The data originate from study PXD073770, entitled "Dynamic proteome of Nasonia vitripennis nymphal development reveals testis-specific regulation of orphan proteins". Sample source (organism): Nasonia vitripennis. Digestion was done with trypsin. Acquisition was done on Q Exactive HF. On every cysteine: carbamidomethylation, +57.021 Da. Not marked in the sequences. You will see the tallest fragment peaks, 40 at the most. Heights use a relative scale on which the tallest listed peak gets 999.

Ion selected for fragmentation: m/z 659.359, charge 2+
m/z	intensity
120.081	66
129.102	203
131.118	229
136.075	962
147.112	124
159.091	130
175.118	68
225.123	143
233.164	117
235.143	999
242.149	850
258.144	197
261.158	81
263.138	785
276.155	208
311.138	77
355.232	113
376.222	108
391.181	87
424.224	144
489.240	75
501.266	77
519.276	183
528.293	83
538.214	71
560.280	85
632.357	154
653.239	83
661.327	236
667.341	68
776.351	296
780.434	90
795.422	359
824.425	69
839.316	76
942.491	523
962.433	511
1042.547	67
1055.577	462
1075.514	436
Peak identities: [(235.143, "a(2)"), (136.075, "imm Y"), (263.138, "b(2)"), (942.491, "y(7)"), (1055.577, "y(8)"), (795.422, "y(6)"), (276.155, "y(2)"), (129.102, "y(1)-H2O"), (258.144, "y(2)-H2O"), (519.276, "y(4)"), (632.357, "y(5)"), (424.224, "internal IFY"), (147.112, "y(1)"), (233.164, "internal IF-CO"), (376.222, "b(3)"), (391.181, "y(3)"), (528.293, "y(8)²⁺"), (261.158, "internal IF"), (501.266, "y(4)-H2O"), (311.138, "internal FY"), (120.081, "imm F")]
Best candidate: YVIFYIKDEK (high)
Calculated monoisotopic mass: 1316.7016 Da; Source protein: ADF-H domain-containing protein (100113672, A0A7M7LJ61); Location: 26-35; Taxon: Nasonia vitripennis; Order not fixed by the main ion series: Y1-V2